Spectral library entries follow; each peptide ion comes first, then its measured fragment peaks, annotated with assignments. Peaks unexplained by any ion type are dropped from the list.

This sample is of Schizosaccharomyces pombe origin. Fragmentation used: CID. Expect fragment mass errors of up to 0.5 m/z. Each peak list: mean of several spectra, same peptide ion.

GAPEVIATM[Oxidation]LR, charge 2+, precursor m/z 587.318
MZ = 288.20, abundance = 182, label = y2+
MZ = 435.20, abundance = 160, label = y3+
MZ = 454.30, abundance = 152, label = b5+
MZ = 514.40, abundance = 70, label = y9-H2O++
MZ = 523.30, abundance = 999, label = y9++
MZ = 536.40, abundance = 311, label = y4+
MZ = 549.80, abundance = 51, label = y10-H2O++
MZ = 567.30, abundance = 227, label = b6+
MZ = 568.30, abundance = 62, label = b6+ M+1
MZ = 578.10, abundance = 588, label = parent-H2O++
MZ = 607.30, abundance = 282, label = y5+
MZ = 638.30, abundance = 306, label = b7+
MZ = 639.30, abundance = 60, label = b7+ M+1
MZ = 720.40, abundance = 282, label = y6+
MZ = 739.40, abundance = 121, label = b8+
MZ = 819.50, abundance = 56, label = y7+
MZ = 868.30, abundance = 60, label = b9-H2O+
MZ = 886.40, abundance = 262, label = b9+
MZ = 887.40, abundance = 59, label = b9+ M+1
MZ = 999.40, abundance = 145, label = b10+
Assignment confidence: very high

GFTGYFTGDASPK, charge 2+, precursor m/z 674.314
MZ = 244.20, abundance = 47, label = y2+
MZ = 331.30, abundance = 101, label = y3+
MZ = 498.30, abundance = 34, label = a5+
MZ = 508.20, abundance = 128, label = b5-H2O+
MZ = 526.40, abundance = 93, label = b5+
MZ = 563.40, abundance = 188, label = y11-H2O++
MZ = 572.40, abundance = 194, label = y11++
MZ = 574.40, abundance = 154, label = y6+
MZ = 665.20, abundance = 999, label = parent-H2O++
MZ = 774.50, abundance = 63, label = b7+
MZ = 822.50, abundance = 408, label = y8+
MZ = 823.50, abundance = 67, label = y8+ M+1
MZ = 928.40, abundance = 36, label = b9-H2O+
MZ = 985.30, abundance = 107, label = y9+
MZ = 999.50, abundance = 73, label = b10-H2O+
MZ = 1017.40, abundance = 119, label = b10+
MZ = 1042.50, abundance = 123, label = y10+
MZ = 1086.50, abundance = 69, label = b11-H2O+
MZ = 1104.40, abundance = 103, label = b11+
MZ = 1143.60, abundance = 42, label = y11+
Assignment confidence: very high

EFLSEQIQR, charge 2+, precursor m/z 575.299
MZ = 175.20, abundance = 167, label = y1+
MZ = 303.30, abundance = 440, label = y2+
MZ = 416.30, abundance = 293, label = y3+
MZ = 437.30, abundance = 190, label = y7++
MZ = 459.20, abundance = 162, label = b4-H2O+
MZ = 544.30, abundance = 585, label = y4+
MZ = 545.20, abundance = 107, label = y4+ M+1
MZ = 673.40, abundance = 370, label = y5+
MZ = 716.40, abundance = 139, label = b6-H2O+
MZ = 743.40, abundance = 133, label = y6-NH3+
MZ = 760.40, abundance = 999, label = y6+
MZ = 761.30, abundance = 193, label = y6+ M+1
MZ = 829.50, abundance = 562, label = b7-H2O+
MZ = 873.50, abundance = 233, label = y7+
Assignment confidence: very high

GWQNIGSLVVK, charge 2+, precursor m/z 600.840
MZ = 216.10, abundance = 108, label = a2+
MZ = 244.10, abundance = 298, label = b2+
MZ = 246.20, abundance = 247, label = y2+
MZ = 345.30, abundance = 225, label = y3+
MZ = 372.20, abundance = 129, label = b3+
MZ = 458.30, abundance = 193, label = y4+
MZ = 470.30, abundance = 427, label = y9-H2O++
MZ = 479.40, abundance = 583, label = y9++
MZ = 486.20, abundance = 175, label = b4+
MZ = 545.40, abundance = 397, label = y5+
MZ = 571.30, abundance = 215, label = a5+
MZ = 592.00, abundance = 491, label = parent-H2O++
MZ = 656.30, abundance = 152, label = b6+
MZ = 715.50, abundance = 321, label = y7+
MZ = 829.40, abundance = 999, label = y8+
MZ = 830.60, abundance = 146, label = y8+ M+1
MZ = 856.40, abundance = 149, label = b8+
MZ = 937.40, abundance = 95, label = b9-H2O+
MZ = 938.40, abundance = 183, label = b9-NH3+
MZ = 940.60, abundance = 184, label = y9-NH3+
MZ = 955.40, abundance = 310, label = b9+
MZ = 957.60, abundance = 600, label = y9+
MZ = 958.50, abundance = 94, label = y9+ M+1
MZ = 1036.70, abundance = 97, label = b10-H2O+
MZ = 1037.50, abundance = 177, label = b10-NH3+
Assignment confidence: very high